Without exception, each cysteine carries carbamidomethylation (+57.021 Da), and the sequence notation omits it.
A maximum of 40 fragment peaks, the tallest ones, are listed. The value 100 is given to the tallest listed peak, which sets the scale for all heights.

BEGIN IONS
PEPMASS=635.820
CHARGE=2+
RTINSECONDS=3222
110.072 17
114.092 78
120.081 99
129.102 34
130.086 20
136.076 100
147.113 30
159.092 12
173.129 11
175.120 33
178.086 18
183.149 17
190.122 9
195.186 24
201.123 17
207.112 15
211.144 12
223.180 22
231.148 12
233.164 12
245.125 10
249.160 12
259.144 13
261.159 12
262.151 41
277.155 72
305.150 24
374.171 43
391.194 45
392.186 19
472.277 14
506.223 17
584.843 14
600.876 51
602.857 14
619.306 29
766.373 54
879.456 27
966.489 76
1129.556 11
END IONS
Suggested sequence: [Acetyl]-VYSLFLDESR (prob. 0.99)
Chemical formula: C58H87N13O19 | Bonds covered: 9 of 9 | Protein: RuvB-like 2 (RUVBL2, Q9Y230) | Location: 429-438 | Precursor neutral mass: 1269.625 Da | Residues the ladder does not order: none
Annotation: {"a1": 114.092, "imm. F": 120.081, "imm. Y": 136.076, "internal SL-CO": 173.129, "y1": 175.120, "internal SL": 201.123, "internal LF-CO": 233.164, "y2-NH3": 245.125, "internal LF": 261.159, "y2": 262.151, "a2": 277.155, "b2": 305.150, "b3-H2O": 374.171, "y3": 391.194, "b3": 392.186, "y4": 506.223, "y5": 619.306, "y6": 766.373, "y7": 879.456, "y8": 966.489, "y9": 1129.556}

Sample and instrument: Organism: Homo sapiens. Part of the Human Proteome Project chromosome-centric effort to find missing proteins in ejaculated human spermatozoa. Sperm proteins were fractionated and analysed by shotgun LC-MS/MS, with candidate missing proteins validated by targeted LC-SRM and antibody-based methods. The sample: material: ejaculated spermatozoa. The protein sample was treated with trypsin for digestion. Peptides were fragmented with HCD.